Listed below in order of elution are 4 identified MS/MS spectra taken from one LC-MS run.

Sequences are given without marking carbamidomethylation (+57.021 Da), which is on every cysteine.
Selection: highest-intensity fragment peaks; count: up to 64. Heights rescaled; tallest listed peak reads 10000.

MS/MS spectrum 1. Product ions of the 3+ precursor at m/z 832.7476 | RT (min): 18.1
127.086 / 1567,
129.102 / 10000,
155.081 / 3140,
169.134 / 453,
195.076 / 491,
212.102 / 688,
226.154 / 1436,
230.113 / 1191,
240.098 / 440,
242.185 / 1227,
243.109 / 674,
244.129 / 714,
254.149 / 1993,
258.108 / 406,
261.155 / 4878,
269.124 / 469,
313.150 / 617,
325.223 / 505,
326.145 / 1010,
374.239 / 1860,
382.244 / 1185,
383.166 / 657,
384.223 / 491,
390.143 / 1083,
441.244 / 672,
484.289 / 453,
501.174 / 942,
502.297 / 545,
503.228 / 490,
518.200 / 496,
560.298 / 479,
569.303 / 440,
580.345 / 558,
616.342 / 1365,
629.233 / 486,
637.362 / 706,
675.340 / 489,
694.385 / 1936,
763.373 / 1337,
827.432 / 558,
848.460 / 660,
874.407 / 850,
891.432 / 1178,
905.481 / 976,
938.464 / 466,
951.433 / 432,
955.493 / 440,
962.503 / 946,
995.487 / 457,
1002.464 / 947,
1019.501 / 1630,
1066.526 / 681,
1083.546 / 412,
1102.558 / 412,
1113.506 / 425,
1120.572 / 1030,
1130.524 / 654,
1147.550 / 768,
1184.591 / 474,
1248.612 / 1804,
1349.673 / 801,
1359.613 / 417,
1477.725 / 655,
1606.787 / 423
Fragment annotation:
127.086 → a(2)+
155.081 → b(2)+
212.102 → internal-GGP
226.154 → a(3)+
230.113 → internal-TQ
242.185 → internal-LK
243.109 → internal-NQ
244.129 → y(2)-NH3+
254.149 → b(3)+
261.155 → y(2)+
269.124 → internal-GGPG
313.150 → internal-PTGG
325.223 → internal-PVK
326.145 → internal-PGGGG
374.239 → y(3)+
382.244 → b(4)+
384.223 → internal-KPTG
390.143 → internal-QM[Oxidation]N
484.289 → y(4)-H2O+
502.297 → y(4)+
503.228 → internal-M[Oxidation]NQL
518.200 → internal-QQM[Oxidation]N
580.345 → b(6)+
616.342 → y(5)+
637.362 → b(7)+
675.340 → b(16)++
694.385 → b(8)+
763.373 → y(6)+
827.432 → y(7)-CH4SO+
848.460 → b(10)+
874.407 → y(7)-NH3+
891.432 → y(7)+
905.481 → b(11)+
955.493 → y(8)-CH4SO+
962.503 → b(12)+
1002.464 → y(8)-NH3+
1083.546 → y(9)-CH4SO+
1102.558 → b(14)-H2O+
1120.572 → b(14)+
1130.524 → y(9)-NH3+
1147.550 → y(9)+
1184.591 → y(10)-CH4SO+
1248.612 → p++
1349.673 → b(16)+
1477.725 → b(17)+
Likeliest peptide: GPVKPTGGPGGGGTQTQQQM[Oxidation]NQLKN
Reliability: confident
Calculated monoisotopic mass: 2495.2187 Da

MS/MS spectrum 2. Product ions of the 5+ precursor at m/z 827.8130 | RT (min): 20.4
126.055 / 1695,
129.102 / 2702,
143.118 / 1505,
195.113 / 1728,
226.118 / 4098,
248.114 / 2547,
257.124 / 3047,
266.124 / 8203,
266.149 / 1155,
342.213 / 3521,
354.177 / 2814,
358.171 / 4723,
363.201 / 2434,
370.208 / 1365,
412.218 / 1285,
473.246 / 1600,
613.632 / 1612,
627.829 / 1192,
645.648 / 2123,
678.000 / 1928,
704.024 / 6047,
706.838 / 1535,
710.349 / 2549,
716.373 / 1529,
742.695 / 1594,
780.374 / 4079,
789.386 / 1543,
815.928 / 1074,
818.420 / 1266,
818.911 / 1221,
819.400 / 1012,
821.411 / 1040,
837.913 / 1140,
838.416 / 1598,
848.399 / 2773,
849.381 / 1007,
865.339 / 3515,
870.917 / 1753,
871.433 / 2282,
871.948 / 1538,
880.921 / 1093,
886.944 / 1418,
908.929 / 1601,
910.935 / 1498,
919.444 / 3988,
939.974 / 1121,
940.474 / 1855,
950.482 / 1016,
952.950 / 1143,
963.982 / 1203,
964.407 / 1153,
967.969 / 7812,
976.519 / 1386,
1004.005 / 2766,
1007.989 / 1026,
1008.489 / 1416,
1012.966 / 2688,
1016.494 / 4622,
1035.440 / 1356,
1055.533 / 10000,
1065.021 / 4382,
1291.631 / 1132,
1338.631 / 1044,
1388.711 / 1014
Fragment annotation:
195.113 → internal-PP
226.118 → internal-PQ
248.114 → b(3)-H2O+
257.124 → internal-QQ
266.124 → b(3)+
266.149 → internal-PPA
354.177 → internal-PQQ
358.171 → y(3)+
363.201 → internal-PPPA
645.648 → y(17)+++
678.000 → y(18)+++
710.349 → y(19)+++
818.420 → b(18)-H2O++
818.911 → b(18)-NH3++
848.399 → y(7)+
865.339 → b(10)+
870.917 → y(15)++
910.935 → y(16)-NH3++
919.444 → y(16)++
939.974 → b(20)++
940.474 → b(20)++ 13C
964.407 → b(11)+
967.969 → y(17)++
1004.005 → b(21)++
1007.989 → y(18)-NH3++
1008.489 → y(18)-NH3++ 13C
1016.494 → y(18)++
1035.440 → b(12)+
1065.021 → y(19)++
1291.631 → b(14)+
1338.631 → y(11)+
Likeliest peptide: GAHPSGGADDVAKKPPPAPQQPPPPPAPHPQQHPQQHPQN
Reliability: probable
Calculated monoisotopic mass: 4134.0321 Da

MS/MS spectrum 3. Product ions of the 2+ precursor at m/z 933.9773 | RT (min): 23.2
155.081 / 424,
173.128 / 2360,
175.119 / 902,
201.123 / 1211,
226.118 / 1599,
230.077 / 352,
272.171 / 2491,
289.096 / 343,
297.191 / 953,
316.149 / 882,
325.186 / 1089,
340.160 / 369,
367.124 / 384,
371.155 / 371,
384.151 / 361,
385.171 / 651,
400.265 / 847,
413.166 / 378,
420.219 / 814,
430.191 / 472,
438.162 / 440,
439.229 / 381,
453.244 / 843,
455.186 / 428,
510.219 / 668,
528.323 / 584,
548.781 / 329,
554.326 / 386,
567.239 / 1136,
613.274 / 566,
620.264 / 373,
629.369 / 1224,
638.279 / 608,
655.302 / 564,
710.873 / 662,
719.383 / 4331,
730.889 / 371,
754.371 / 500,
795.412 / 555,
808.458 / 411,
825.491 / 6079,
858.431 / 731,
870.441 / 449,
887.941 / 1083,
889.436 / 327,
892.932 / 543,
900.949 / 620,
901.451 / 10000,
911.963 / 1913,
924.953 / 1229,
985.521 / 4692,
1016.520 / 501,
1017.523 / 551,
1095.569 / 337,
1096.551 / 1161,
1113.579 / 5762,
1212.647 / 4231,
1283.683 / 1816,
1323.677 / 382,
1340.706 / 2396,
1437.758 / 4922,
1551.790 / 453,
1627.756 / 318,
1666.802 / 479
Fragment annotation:
155.081 → internal-PG
173.128 → a(2)+
175.119 → y(1)+
201.123 → b(2)+
226.118 → internal-PGA
230.077 → internal-DN
272.171 → y(2)+
289.096 → internal-QC
316.149 → b(3)+
325.186 → internal-PGAV
340.160 → internal-NPGA
384.151 → internal-DNPG
400.265 → y(3)+
413.166 → b(4)-NH3+
430.191 → b(4)+
453.244 → internal-PGAVQ
510.219 → b(5)-NH3+
528.323 → y(4)+
548.781 → y(9)-NH3++
554.326 → internal-PVTQK
567.239 → b(6)-NH3+
613.274 → internal-PGAVQC
629.369 → y(5)+
638.279 → b(7)-NH3+
655.302 → b(7)+
710.873 → y(13)-NH3++
719.383 → y(13)++
754.371 → b(8)+
808.458 → y(7)-NH3+
825.491 → y(7)+
985.521 → y(8)+
1095.569 → y(9)-H2O+
1096.551 → y(9)-NH3+
1113.579 → y(9)+
1212.647 → y(10)+
1283.683 → y(11)+
1323.677 → y(12)-NH3+
1340.706 → y(12)+
1437.758 → y(13)+
1551.790 → y(14)+
Likeliest peptide: SIDNPGAVQCPVTQKPR
Reliability: confident
Calculated monoisotopic mass: 1865.9418 Da

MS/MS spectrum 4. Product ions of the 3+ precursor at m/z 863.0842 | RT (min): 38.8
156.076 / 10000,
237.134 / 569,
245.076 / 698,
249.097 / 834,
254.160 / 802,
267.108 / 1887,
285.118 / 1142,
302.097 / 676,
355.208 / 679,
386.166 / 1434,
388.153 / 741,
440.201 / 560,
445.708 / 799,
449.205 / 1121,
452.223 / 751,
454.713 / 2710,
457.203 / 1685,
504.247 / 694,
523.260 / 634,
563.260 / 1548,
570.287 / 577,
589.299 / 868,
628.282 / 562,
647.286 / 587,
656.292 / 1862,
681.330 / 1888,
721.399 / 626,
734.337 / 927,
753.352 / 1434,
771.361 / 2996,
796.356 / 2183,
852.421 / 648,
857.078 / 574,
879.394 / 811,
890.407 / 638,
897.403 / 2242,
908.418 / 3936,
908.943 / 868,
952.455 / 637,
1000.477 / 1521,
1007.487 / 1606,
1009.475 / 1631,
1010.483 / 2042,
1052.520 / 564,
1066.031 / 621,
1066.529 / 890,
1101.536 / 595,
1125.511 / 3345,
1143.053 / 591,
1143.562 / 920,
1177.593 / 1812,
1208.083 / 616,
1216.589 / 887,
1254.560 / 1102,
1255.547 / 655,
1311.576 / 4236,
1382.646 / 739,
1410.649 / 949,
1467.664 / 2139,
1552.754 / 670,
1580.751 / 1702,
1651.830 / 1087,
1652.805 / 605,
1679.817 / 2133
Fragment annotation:
156.076 → y(1)+
237.134 → b(2)-NH3+
245.076 → internal-DE
254.160 → b(2)+
267.108 → y(2)-H2O+
285.118 → y(2)+
302.097 → internal-DEG
355.208 → b(3)+
386.166 → y(3)+
440.201 → b(8)-H2O++
445.708 → y(8)-H2O++
449.205 → b(8)++
452.223 → internal-HSNI
454.713 → y(8)++
457.203 → y(4)+
504.247 → y(9)++
563.260 → b(10)++
570.287 → y(5)+
589.299 → y(11)++
647.286 → b(12)-H2O++
656.292 → b(12)++
681.330 → b(6)+
734.337 → b(14)++
753.352 → y(7)-H2O+
771.361 → y(7)+
796.356 → b(7)+
857.078 → p-H2O+++
879.394 → b(8)-H2O+
890.407 → y(8)-H2O+
897.403 → b(8)+
908.418 → y(8)+
908.943 → b(17)++
952.455 → b(18)++
1000.477 → b(19)-H2O++
1007.487 → y(9)+
1009.475 → b(19)++
1010.483 → b(9)+
1101.536 → b(21)++
1125.511 → b(10)+
1143.053 → b(22)-H2O++
1143.562 → b(22)-H2O++ 13C
1177.593 → y(11)+
1216.589 → b(23)++
1254.560 → b(11)+
1311.576 → b(12)+
1382.646 → a(13)+
1410.649 → b(13)+
1467.664 → b(14)+
1552.754 → a(15)+
1580.751 → b(15)+
1651.830 → a(16)+
1679.817 → b(16)+
Likeliest peptide: RPTPNDDTLDEGVGLVHSNIATEH
Reliability: confident
Calculated monoisotopic mass: 2586.2310 Da

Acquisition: organism=Homo sapiens. Recorded for this sample: clinical group: histologically normal; time: fetal; material: testis; extract: basic reversed-phase peptide fractionation; method: basic reversed-phase fractionation, LTQ Orbitrap Elite; fraction: 27. Fragmented by HCD.